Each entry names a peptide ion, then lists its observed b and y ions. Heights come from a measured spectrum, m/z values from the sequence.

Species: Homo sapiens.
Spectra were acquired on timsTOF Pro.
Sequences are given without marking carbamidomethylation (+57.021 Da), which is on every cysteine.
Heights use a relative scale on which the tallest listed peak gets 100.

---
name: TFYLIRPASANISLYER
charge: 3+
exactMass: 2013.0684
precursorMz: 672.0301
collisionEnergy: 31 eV
mzs: [304.162,397.732,412.187,467.225,483.256,525.271,560.811,580.309,610.817,667.341,674.375,688.868,745.410,774.433,780.425,794.456,801.952,883.483,894.468,965.505,1052.537,1120.615,1234.658]
intensities: [34,47,69,39,23,30,36,62,28,56,33,32,52,32,17,34,81,100,47,5,25,15,28]
assignment: ["y2","b6(2+)","b3","y3","y8(2+)","b4","b10(2+)","y4","y11(2+)","y5","b12(2+)","y12(2+)","y13(2+)","b14(2+)","y6","b6","y14(2+)","y15(2+)","y7","y8","y9","b10","b11"]

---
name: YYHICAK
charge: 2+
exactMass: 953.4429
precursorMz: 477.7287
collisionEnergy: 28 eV
mzs: [218.150,378.181,464.193,491.265,628.324,791.387]
intensities: [64,81,77,100,80,64]
assignment: ["y2","y3","b3","y4","y5","y6"]

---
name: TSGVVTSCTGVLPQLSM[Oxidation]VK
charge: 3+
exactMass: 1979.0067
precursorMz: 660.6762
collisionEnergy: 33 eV
mzs: [345.177,393.217,409.726,444.245,466.268,480.249,545.293,593.333,632.325,718.368,721.391,768.892,818.426,818.444,867.960,931.528,950.425,1049.493,1087.618,1162.577,1188.666]
intensities: [36,26,100,28,10,50,25,25,38,42,26,42,16,94,25,50,30,19,39,48,25]
assignment: ["b4","y3","y7(2+)","b5","y8(2+)","y4","b6","y5","b7","y13(2+)","y6","y14(2+)","y15(2+)","y7","y16(2+)","y8","b10","b11","y10","b12","y11"]

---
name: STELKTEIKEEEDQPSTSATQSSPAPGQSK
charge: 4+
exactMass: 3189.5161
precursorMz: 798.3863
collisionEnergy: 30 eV
mzs: [493.749,516.278,587.315,684.367,771.400,789.399,830.899,858.432,902.483,973.465,1016.982,1052.500,1245.607]
intensities: [100,43,41,33,63,35,19,38,35,41,37,69,64]
assignment: ["y10(2+)","y5","y6","y7","y8","b7","b14(2+)","y9","b8","b17(2+)","b18(2+)","b19(2+)","y13"]

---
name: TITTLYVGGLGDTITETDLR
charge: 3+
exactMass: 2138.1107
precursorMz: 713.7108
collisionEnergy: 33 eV
mzs: [288.203,316.187,417.234,424.230,504.278,633.320,693.382,734.368,805.407,847.452,849.472,948.500,1019.539,1063.527]
intensities: [39,29,43,15,30,30,32,100,56,32,16,4,21,19]
assignment: ["y2","b3","b4","y7(2+)","y4","y5","b6","y6","y15(2+)","y7","b8","y8","y19(2+)","y9"]

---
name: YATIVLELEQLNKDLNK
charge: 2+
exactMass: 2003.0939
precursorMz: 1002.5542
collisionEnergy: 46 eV
mzs: [336.155,374.240,449.239,548.308,731.405,790.435,844.489,1101.590,1214.674,1456.801]
intensities: [92,100,40,32,46,83,50,42,48,51]
assignment: ["b3","y3","b4","b5","y6","b7","y7","y9","y10","y12"]